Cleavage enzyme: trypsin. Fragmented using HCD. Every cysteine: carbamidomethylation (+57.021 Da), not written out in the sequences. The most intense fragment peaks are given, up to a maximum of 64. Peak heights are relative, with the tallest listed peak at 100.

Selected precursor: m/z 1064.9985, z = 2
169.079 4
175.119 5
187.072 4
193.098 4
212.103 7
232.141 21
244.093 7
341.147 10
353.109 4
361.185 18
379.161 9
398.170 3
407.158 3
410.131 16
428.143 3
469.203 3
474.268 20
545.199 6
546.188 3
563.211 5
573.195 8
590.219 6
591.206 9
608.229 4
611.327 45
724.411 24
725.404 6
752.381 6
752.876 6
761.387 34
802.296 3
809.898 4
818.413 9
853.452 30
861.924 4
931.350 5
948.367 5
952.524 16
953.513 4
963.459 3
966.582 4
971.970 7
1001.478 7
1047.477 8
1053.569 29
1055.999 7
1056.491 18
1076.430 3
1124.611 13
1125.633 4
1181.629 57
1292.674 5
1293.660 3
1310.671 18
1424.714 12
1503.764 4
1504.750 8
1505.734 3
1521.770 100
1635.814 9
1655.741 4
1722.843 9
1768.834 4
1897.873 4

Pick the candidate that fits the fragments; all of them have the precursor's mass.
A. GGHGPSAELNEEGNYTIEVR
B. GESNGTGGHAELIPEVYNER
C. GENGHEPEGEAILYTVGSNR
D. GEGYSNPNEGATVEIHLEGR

D

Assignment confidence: 99%
Fragment matches: 1521.770 [y14] | 1181.629 [y11] | 611.327 [y5] | 761.387 [y14^2+] | 853.452 [y7] | 1053.569 [y9] | 724.411 [y6] | 232.141 [y2] | 474.268 [y4] | 361.185 [y3] | 1310.671 [y12] | 1056.491 [precursor-NH3^2+] | 952.524 [y8] | 1124.611 [y10] | 1424.714 [y13] | 341.147 [internal PNE] | 379.161 [a4] | 591.206 [b6-NH3] | 818.413 [y15^2+] | 1722.843 [y16] | 1635.814 [y15] | 1504.750 [y14-NH3] | 244.093 [b3] | 1055.999 [precursor-H2O^2+] | 212.103 [internal NP] | 971.970 [y18^2+] | 752.876 [y14-NH3^2+] | 590.219 [b6-H2O] | 752.381 [y14-H2O^2+] | 931.350 [b9-NH3] | 948.367 [b9] | 175.119 [y1] | 1292.674 [y12-H2O] | 1503.764 [y14-H2O] | 861.924 [y16^2+] | 187.072 [b2] | 1768.834 [b17] | 809.898 [y15-NH3^2+] | 1655.741 [b16] | 608.229 [b6] | 1897.873 [b18] | 398.170 [internal PNEG] | 1076.430 [b11] | 963.459 [y18-NH3^2+] | 469.203 [internal PNEGA] | 407.158 [b4] | 802.296 [b8-NH3] | 1293.660 [y12-NH3]